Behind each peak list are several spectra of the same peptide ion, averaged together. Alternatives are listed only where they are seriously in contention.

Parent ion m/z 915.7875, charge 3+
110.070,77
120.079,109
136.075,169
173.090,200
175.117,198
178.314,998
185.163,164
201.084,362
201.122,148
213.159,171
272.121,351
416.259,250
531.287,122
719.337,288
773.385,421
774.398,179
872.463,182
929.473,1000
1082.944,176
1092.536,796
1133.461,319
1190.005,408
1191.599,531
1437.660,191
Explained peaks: 929.47 [y8], 1092.54 [y9], 1191.60 [y10], 773.39 [y6], 719.34 [b14-H2O 2+], 416.26 [y3], 173.09 [int(AT)], 175.12 [y1], 1437.66 [b14-H2O], 872.46 [y7], 774.40 [y6 13C], 213.16 [b2], 136.08 [immonium Y], 185.16 [a2], 201.12 [int(TV)], 531.29 [y4], 120.08 [immonium F], 110.07 [immonium H]
Ranking:
- VLFSHPGSN(+0.98)DLDATVVYGVNQDQLR - 0.90
Modified residues: deamidation on N9 | Theoretical neutral mass: 2744.3406 Da | Share of listed intensity explained: 67% | Bonds covered: 9 of 24 | Source protein: D-erythrose-4-phosphate dehydrogenase (epd, P0A9B6) | Taxon: Escherichia coli | Residues whose order the peaks leave open: V1-L2, F3-V15, N20-Q21, Q23-L24

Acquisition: The sample comes from Escherichia coli. Fragment ions were generated by HCD.